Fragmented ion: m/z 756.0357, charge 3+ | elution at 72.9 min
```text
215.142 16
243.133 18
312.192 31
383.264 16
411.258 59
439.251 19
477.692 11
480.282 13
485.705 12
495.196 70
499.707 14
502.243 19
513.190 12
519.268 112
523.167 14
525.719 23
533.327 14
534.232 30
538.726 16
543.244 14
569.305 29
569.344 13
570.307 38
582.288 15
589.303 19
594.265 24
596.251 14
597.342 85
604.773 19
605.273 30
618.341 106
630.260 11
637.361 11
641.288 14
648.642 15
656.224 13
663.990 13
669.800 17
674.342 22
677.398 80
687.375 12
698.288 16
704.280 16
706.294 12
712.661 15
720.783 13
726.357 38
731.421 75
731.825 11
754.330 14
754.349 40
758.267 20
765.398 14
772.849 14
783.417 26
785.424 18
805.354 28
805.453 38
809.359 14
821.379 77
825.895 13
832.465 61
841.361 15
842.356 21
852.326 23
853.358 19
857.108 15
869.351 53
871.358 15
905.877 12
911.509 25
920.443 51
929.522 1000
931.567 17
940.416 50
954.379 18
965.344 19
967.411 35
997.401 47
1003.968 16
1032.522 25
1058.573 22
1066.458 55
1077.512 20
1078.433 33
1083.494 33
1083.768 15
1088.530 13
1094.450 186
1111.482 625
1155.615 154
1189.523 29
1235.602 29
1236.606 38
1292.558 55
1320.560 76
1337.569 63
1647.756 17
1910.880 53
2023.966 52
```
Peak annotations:
y7: 929.522
b10: 1111.482
b10-17: 1094.450
y9: 1155.615
y3: 519.268
y4: 618.341
int. PTIVW: 597.342
b12-17: 1320.560
y5: 731.421
b12: 1337.569
y6: 832.465
int. PTIV: 411.258
y16: 1910.880
y17: 2023.966
b8: 940.416
b6: 754.349
a6: 726.357
int. PTI: 312.192
y9-18^2+: 569.305
int. PTIVWW: 783.417
y7-18: 911.509
y8: 1058.573
b4-18: 439.251
y3-17: 502.243
b11^2+: 604.773
b2: 243.133
y17-17^2+: 1003.968
b11-17^2+: 596.251
Peptide call: LEITC[Carbamidomethyl]HADGNPEPTIVWWK
Confidence: firm, 99%
Mods: carbamidomethylation on C5 | Chemical formula: C103H152N26O30S | Calculated mass: 2265.0888 Da | Mass error: -1.6 ppm | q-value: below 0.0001 | Observed mass: 2265.085 Da

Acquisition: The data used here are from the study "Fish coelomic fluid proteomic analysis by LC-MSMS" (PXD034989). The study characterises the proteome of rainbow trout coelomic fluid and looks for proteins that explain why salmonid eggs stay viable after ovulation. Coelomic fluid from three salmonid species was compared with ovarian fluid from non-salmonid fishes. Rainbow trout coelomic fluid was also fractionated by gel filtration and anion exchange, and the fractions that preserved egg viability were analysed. Protein digestion was performed with trypsin. Instrument for these spectra: timsTOF Pro.